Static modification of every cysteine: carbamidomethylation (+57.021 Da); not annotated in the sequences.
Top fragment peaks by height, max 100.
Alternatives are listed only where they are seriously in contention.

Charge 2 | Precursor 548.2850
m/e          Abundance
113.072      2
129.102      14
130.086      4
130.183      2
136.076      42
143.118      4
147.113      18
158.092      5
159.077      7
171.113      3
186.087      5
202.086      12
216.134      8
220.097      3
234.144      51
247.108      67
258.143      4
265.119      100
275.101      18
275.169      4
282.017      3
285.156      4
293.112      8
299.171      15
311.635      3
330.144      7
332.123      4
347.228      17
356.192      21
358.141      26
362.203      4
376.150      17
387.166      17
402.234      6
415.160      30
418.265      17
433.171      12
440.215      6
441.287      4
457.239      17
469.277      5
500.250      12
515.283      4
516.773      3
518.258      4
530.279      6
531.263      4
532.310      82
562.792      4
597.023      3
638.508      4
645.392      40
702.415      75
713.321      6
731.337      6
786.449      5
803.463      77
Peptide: Q[+0.9840]YTGINAISK
Match probability: 90%
Theoretical neutral mass: 1094.5608 Da
Precursor mass error: -4.9 ppm
Explained intensity: 72%
Bonds covered: 8 of 9
Protein's organism: Homo sapiens
Neutral mass: 1094.555 Da
Fragment annotation:
147.11	y1 +K
234.14	y2 +S
347.23	y3 +I
418.27	y4 +A
532.31	y5 +N
645.39	y6 +I
702.42	y7 +G
803.46	y8 +T
402.23	y8++
293.11	b2 +Q[+0.9840]Y
129.10	y1-H2O
130.09	y1-NH3
216.13	y2-H2O
515.28	y5-NH3
258.14	y5-NH3++
275.10	b2-H2O
376.15	b3-H2O
433.17	b4-H2O
731.34	b7-H2O
265.12	a2
143.12	internal GI-CO
158.09	internal NA-CO
159.08	internal TG
171.11	internal GI
186.09	internal NA
285.16	internal GIN
299.17	internal INA
356.19	internal GINA
136.08	imm. Y

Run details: Sampled organism(s): Homo sapiens. The protease here was trypsin. Spectra were acquired by HCD fragmentation.